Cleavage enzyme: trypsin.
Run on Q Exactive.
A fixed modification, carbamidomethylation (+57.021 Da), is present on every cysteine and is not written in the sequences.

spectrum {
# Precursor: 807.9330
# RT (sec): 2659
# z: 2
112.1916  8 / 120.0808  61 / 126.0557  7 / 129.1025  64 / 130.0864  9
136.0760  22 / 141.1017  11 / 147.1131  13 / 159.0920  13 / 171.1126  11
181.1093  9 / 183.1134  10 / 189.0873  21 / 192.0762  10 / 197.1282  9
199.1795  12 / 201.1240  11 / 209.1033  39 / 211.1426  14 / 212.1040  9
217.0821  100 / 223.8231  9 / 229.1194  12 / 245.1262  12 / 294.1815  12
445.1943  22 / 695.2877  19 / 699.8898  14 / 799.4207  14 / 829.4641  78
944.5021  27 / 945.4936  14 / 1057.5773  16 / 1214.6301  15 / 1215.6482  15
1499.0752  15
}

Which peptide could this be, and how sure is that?
SEIDLLDIRHEFK
Certainty: 99%

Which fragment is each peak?
m/z 120.08: imm(F)
m/z 129.10: y1-H2O
m/z 130.09: y1-NH3
m/z 147.11: y1
m/z 189.09: a2
m/z 201.12: internal-ID-CO
m/z 217.08: b2
m/z 229.12: internal-ID
m/z 294.18: y2
m/z 445.19: b4
m/z 699.89: y11^2+
m/z 799.42: p-NH3^2+
m/z 829.46: y6
m/z 944.50: y7
m/z 1057.58: y8

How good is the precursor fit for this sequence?
Calc. m/z 807.9279, error +6.3 ppm.

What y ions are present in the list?
y1, y2, y6, y7, y8 and y11.